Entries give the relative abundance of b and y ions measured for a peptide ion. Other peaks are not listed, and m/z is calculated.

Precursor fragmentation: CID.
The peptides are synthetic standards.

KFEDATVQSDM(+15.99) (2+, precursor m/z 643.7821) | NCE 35
276.171 2 b2
281.080 10 y2
296.142 1 b5(2+)
368.112 36 y3
396.200 1 b7(2+)
405.213 7 b3
460.230 3 b8(2+)
496.171 62 y4
503.746 1 b9(2+)
520.240 7 b4
561.259 5 b10(2+)
591.277 28 b5
595.239 32 y5
692.325 34 b6
696.287 27 y6
767.324 7 y7
791.393 100 b7
882.351 11 y8
919.452 73 b8
1006.484 16 b9
1011.394 3 y9
1121.511 21 b10
1158.462 1 y10

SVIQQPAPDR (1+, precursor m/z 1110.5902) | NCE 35
387.199 21 y3
428.250 12 b4
458.236 6 y4
555.289 100 y5
556.309 37 b5
653.362 3 b6
683.347 9 y6
724.399 33 b7
811.406 15 y7
821.452 4 b8
924.490 14 y8
936.479 12 b9
1023.558 7 y9

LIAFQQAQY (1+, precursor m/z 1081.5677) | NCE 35
298.213 1 b3
310.140 2 y2
381.177 3 y3
445.281 2 b4
509.235 11 y4
573.340 10 b5
637.294 10 y5
701.398 25 b6
772.435 57 b7
784.362 15 y6
855.400 22 y7
900.494 100 b8
968.484 1 y8

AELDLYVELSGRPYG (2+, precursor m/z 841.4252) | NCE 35
239.103 1 y2
314.171 1 b3
336.155 51 y3
375.201 1 y7(2+)
429.198 2 b4
489.256 1 y9(2+)
492.257 10 y4
542.282 4 b5
549.278 34 y5
627.330 1 y11(2+)
636.310 26 y6
673.851 5 b12(2+)
705.345 8 b6
722.378 7 b13(2+)
741.385 3 y13(2+)
749.394 19 y7
803.909 4 b14(2+)
804.414 28 b7
878.437 15 y8
933.456 10 b8
977.505 11 y9
1046.540 16 b9
1133.573 18 b10
1140.568 7 y10
1190.594 2 b11
1253.652 2 y11
1346.695 100 b12
1368.679 1 y12
1481.763 1 y13
1610.806 1 y14

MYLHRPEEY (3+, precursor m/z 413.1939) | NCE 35
182.081 23 y1
273.131 1 b4(2+)
295.111 4 b2
311.124 1 y2
347.164 1 y5(2+)
351.181 4 b5(2+)
399.708 1 b6(2+)
408.195 1 b3
415.693 1 y6(2+)
440.166 1 y3
464.229 9 b7(2+)
472.235 21 y7(2+)
528.750 95 b8(2+)
537.219 7 y4
545.254 9 b4
553.767 100 y8(2+)
693.320 2 y5
701.355 1 b5
798.408 1 b6
830.379 1 y6
927.451 1 b7
943.463 1 y7

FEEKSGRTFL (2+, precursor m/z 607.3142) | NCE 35
277.118 32 b2
279.170 4 y2
297.174 1 y5(2+)
311.148 1 b5(2+)
380.218 6 y3
404.737 9 y7(2+)
406.161 17 b3
417.709 4 b7(2+)
468.233 5 b8(2+)
469.259 71 y8(2+)
533.780 18 y9(2+)
534.256 9 b4
536.319 8 y4
541.767 83 b9(2+)
593.341 29 y5
621.288 8 b5
678.309 2 b6
680.373 100 y6
808.468 33 y7
834.410 5 b7
935.458 5 b8
937.510 37 y8
1066.553 1 y9
1082.526 1 b9

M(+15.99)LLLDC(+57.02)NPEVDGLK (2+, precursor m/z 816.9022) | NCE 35
260.197 2 y2
261.127 13 b2
317.218 9 y3
374.211 50 b3
379.208 2 y7(2+)
432.245 13 y4
436.230 1 y8(2+)
487.295 17 b4
516.245 1 y9(2+)
531.314 6 y5
573.758 3 y10(2+)
602.322 18 b5
630.300 8 y11(2+)
660.356 3 y6
686.842 26 y12(2+)
743.385 8 y13(2+)
757.409 42 y7
762.352 13 b6
871.452 20 y8
876.395 15 b7
973.448 8 b8
1031.483 49 y9
1102.491 6 b9
1146.510 100 y10
1201.559 12 b10
1259.594 88 y11
1316.586 9 b11
1372.678 40 y12
1373.608 12 b12
1485.762 7 y13
1486.692 10 b13